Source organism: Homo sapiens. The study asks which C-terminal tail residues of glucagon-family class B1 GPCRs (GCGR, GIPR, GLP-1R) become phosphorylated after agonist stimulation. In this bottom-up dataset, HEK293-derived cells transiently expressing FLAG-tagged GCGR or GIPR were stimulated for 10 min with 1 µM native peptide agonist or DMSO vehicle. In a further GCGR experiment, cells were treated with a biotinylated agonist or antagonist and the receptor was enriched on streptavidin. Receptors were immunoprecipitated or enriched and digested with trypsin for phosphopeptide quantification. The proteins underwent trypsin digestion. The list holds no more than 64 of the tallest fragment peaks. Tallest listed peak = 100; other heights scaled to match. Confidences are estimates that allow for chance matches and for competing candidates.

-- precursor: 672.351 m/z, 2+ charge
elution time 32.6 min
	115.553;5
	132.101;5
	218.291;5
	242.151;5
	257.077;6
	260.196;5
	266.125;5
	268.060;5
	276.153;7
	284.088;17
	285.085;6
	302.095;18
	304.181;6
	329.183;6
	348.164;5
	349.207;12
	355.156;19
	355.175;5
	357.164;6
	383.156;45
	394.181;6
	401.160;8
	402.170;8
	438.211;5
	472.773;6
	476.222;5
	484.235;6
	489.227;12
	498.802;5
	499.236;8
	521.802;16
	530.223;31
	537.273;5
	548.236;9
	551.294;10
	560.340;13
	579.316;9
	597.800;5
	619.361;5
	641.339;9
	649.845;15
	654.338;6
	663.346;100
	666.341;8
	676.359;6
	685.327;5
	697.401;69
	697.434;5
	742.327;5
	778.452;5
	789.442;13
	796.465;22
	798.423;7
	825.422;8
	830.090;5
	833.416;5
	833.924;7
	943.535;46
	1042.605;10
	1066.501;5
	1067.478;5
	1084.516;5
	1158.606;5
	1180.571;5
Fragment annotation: y2 = 260.196 | y5 = 560.340 | y6 = 697.401 | y6^2+ = 349.207 | y7 = 796.465 | y8 = 943.535 | y9 = 1042.605 | y9^2+ = 521.802 | y10^2+ = 579.316 | b2 = 302.095 | b3 = 401.160 | b4 = 548.236 | b9 = 1084.516 | y7-H2O = 778.452 | b2-H2O = 284.088 | b3-H2O = 383.156 | b4-H2O = 530.223 | b9-H2O = 1066.501 | b9-NH3 = 1067.478 | b10-NH3 = 1180.571 | prec-H2O^2+ = 663.346 | internal-HQ = 266.125 | internal-HQTA = 438.211
Suggested sequence: E(+57.02)DVFVHQTAIK - tentative; else (+57.02)-EDVFVHQTAIK - tentative; else ED(+57.02)VFVHQTAIK - doubtful